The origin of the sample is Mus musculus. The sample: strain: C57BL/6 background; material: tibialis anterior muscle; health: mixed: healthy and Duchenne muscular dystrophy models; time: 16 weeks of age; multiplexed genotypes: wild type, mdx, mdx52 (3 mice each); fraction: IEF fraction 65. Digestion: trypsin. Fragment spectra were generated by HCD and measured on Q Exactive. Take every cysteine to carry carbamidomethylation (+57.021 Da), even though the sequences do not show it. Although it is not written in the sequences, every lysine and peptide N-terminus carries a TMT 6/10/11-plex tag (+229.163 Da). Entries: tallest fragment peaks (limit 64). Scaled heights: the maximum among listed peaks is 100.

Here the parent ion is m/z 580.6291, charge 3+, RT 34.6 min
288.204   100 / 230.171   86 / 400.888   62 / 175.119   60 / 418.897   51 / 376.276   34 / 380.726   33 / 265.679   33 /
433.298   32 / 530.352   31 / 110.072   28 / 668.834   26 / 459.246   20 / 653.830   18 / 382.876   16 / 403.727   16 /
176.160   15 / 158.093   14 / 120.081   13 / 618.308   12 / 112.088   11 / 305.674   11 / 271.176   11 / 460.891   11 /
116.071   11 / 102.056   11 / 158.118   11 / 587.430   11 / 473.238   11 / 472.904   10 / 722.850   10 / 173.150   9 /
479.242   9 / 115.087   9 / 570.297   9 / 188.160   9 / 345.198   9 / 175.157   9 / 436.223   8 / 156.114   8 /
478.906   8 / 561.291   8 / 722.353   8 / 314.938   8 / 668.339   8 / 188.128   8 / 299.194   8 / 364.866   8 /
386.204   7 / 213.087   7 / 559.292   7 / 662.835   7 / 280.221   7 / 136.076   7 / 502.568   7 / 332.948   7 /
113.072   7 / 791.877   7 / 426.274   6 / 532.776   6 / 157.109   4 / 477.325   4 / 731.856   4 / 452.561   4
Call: KYEFGESDLR and a calcium ion in place of two protons (+37.947 Da), position not fixed by the fragments
Posterior probability: 90%
Taxon: Mus musculus
Observed mass: 1738.865 Da
Fragment annotation:
175.119  y1
288.204  y2
587.430  b1
459.246  b3^2
532.776  b4^2
561.291  b5^2
157.109  y1-H2O
158.093  y1-NH3
271.176  y2-NH3
386.204  y3-NH3
473.238  y4-NH3
102.056  imm. E
112.088  imm. R-NH3
120.081  imm. F
136.076  imm. Y
230.171  intact tag